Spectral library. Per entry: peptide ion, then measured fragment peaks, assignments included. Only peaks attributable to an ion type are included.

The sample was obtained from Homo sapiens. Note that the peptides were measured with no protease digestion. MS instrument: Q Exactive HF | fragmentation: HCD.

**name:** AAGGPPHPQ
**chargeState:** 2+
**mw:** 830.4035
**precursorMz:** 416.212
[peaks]
[70.066, 44] <imm. P>
[84.045, 11] <imm. Q-17>
[101.071, 5] <imm. Q>
[110.072, 25] <imm. H>
[115.051, 5] <int(GG)>
[115.087, 100] <a2>
[127.087, 7] <int(GP-28)>
[129.066, 9] <y1-18>
[143.082, 65] <b2>
[155.082, 10] <int(GP)>
[186.088, 6] <int(AGG)>
[200.103, 6] <b3>
[212.103, 5] <int(GGP)>
[235.119, 4] <int(PH)>
[244.130, 26] <y2>
[288.151, 15] <y5^2>
[316.661, 3] <y6^2>
[332.173, 4] <int(PPH)>
[381.189, 6] <y3>
[389.194, 3] <int(GPPH)>
[478.242, 8] <y4>
[575.294, 19] <y5>
[632.317, 6] <y6>
[689.337, 34] <y7>
[760.375, 5] <y8>
Probability: 0.99

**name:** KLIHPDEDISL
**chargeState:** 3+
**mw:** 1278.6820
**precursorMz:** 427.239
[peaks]
[101.108, 3] <a1>
[102.056, 9] <imm. E>
[110.072, 19] <imm. H>
[132.102, 100] <y1>
[201.124, 14] <y2-18>
[213.088, 6] <int(PD)>
[219.134, 34] <y2>
[225.160, 2] <b2-17>
[235.119, 3] <int(HP)>
[251.150, 8] <int(IH)>
[342.129, 5] <int(PDE)>
[344.195, 3] <b6-17^2>
[352.708, 3] <b6^2>
[355.270, 5] <b3>
[364.234, 8] <int(LIH)>
[408.717, 4] <b7-17^2>
[417.230, 6] <b7^2>
[457.157, 27] <int(PDED)>
[464.335, 4] <a4>
[466.231, 13] <b8-17^2>
[474.743, 39] <b8^2>
[475.304, 3] <b4-17>
[492.330, 29] <b4>
[657.274, 5] <int(PDEDIS)>
[833.452, 3] <b7>
[930.470, 2] <b8-18>
[948.479, 34] <b8>
[1061.558, 3] <b9>
Probability: 0.99

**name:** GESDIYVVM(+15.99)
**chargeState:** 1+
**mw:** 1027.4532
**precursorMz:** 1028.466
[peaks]
[72.081, 30] <imm. V>
[84.045, 17] <imm. E-18>
[86.097, 70] <imm. L/I>
[136.076, 38] <imm. Y>
[166.054, 76] <y1>
[187.071, 28] <b2>
[201.124, 13] <y2-64>
[265.122, 100] <y2>
[364.190, 25] <y3>
[371.120, 13] <b4-18>
[389.131, 38] <b4>
[474.219, 14] <a5>
[502.217, 28] <b5>
[527.254, 24] <y4>
[637.284, 15] <a6>
[665.278, 22] <b6>
Probability: 0.99

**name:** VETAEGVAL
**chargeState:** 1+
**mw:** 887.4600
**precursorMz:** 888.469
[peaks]
[72.082, 81] <imm. V>
[86.097, 44] <imm. L/I>
[102.055, 21] <imm. E>
[201.124, 27] <a2>
[203.139, 40] <y2>
[228.135, 25] <int(GVA)>
[229.119, 96] <b2>
[258.109, 56] <int(AEG)>
[268.129, 25] <int(EGV-18)>
[284.124, 49] <int(ETA-18)>
[286.140, 68] <int(EGV)>
[302.135, 91] <int(ETA)>
[330.166, 70] <b3>
[357.177, 100] <int(AEGV)>
[359.157, 52] <int(TAEG)>
[383.193, 66] <b4-18>
[401.204, 44] <b4>
[431.178, 34] <int(ETAE)>
[512.235, 21] <b5-18>
[530.247, 27] <b5>
[559.272, 29] <a6>
[569.257, 94] <b6-18>
[587.267, 82] <b6>
[658.343, 15] <a7>
[668.326, 42] <b7-18>
[686.337, 22] <b7>
Probability: 0.99

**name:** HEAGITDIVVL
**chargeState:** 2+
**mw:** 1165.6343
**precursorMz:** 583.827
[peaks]
[84.045, 5] <imm. E-18>
[86.097, 100] <imm. L/I>
[110.072, 6] <imm. H>
[132.102, 11] <y1>
[171.149, 3] <int(VV-28)>
[199.071, 3] <int(TD-18)>
[199.144, 5] <int(VV)>
[213.161, 2] <y2-18>
[215.139, 3] <int(IT)>
[217.083, 4] <int(TD)>
[231.171, 35] <y2>
[240.098, 3] <int(EAG-18)>
[258.109, 11] <int(EAG)>
[267.109, 7] <b2>
[296.148, 2] <b6-18^2>
[338.146, 2] <b3>
[362.665, 5] <b7^2>
[371.193, 10] <int(EAGI)>
[395.166, 3] <b4>
[419.209, 6] <b8^2>
[508.253, 13] <b5>
[706.315, 3] <b7-18>
[724.327, 50] <b7>
[809.415, 7] <a8>
[819.402, 5] <b8-18>
[837.411, 42] <b8>
[908.488, 3] <a9>
[936.477, 24] <b9>
Probability: 0.99